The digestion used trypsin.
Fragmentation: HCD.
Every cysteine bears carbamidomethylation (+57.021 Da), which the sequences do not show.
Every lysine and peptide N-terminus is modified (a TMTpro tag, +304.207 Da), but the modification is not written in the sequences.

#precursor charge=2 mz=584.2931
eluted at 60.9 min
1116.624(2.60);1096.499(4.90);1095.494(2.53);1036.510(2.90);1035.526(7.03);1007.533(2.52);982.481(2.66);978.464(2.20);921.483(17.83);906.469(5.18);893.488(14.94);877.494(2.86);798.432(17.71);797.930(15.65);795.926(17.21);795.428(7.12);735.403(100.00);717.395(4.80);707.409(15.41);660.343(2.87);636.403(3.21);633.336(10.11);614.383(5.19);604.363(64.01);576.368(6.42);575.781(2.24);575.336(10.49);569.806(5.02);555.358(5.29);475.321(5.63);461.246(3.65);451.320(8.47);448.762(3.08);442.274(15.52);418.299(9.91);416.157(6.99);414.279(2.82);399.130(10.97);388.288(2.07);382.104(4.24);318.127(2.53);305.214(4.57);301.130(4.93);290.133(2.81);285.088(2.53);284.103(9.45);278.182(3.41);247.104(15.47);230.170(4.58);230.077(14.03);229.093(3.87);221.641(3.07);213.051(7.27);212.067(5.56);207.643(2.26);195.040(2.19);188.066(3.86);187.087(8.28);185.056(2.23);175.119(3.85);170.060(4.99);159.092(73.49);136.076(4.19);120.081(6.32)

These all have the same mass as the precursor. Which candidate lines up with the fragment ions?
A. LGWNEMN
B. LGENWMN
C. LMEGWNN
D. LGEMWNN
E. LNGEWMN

D; LGEMWNN. Matched b and y ions by option: 3 for A, 4 for B, 5 for C, 7 for D and 2 for E.

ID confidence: firm
Matched peaks: [(247.104, "y2"), (418.299, "b1"), (475.321, "b2"), (604.363, "b3"), (735.403, "b4"), (921.483, "b5"), (1035.526, "b6"), (229.093, "y2-H2O"), (230.077, "y2-NH3"), (416.157, "y3-NH3"), (717.395, "b4-H2O"), (576.368, "a3"), (707.409, "a4"), (893.488, "a5"), (1007.533, "a6"), (575.781, "precursor-NH3++"), (290.133, "internal MW-CO"), (301.130, "internal WN"), (318.127, "internal MW"), (159.092, "W immonium"), (305.214, "tag ion")]